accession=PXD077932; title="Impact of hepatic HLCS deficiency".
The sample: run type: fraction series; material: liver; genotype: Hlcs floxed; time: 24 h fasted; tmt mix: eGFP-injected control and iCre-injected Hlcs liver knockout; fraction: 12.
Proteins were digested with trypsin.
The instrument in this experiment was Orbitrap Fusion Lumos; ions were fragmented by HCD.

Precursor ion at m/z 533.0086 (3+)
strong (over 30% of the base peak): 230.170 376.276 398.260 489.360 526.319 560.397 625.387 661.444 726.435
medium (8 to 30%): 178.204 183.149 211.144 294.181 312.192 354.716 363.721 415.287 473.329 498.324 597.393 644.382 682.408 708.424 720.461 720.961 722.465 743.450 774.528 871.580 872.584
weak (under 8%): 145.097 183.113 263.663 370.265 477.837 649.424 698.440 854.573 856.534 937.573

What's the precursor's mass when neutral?
1596.004 Da, which is the difference m/z − 1.00728 multiplied by 3.

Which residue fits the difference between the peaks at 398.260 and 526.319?
gap=128.059; residue=glutamine (Q); residue mass=128.059

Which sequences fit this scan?
1. [+229.1629]-PAQVTPLTALK[+229.1629] (confident)

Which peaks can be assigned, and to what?
183.149 (int. PL-CO), 211.144 (int. PL), 230.170 (tag ion), 294.181 (int. TPL-H2O), 312.192 (int. TPL), 370.265 (a2), 376.276 (y1), 398.260 (b2), 489.360 (y2), 498.324 (a3), 526.319 (b3), 560.397 (y3), 597.393 (a4), 625.387 (b4), 661.444 (y4), 698.440 (a5), 708.424 (b5-H2O), 726.435 (b5), 774.528 (y5), 871.580 (y6)

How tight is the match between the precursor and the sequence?
The expected m/z is 533.0078, making the error +1.5 ppm.

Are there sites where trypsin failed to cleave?
No, none.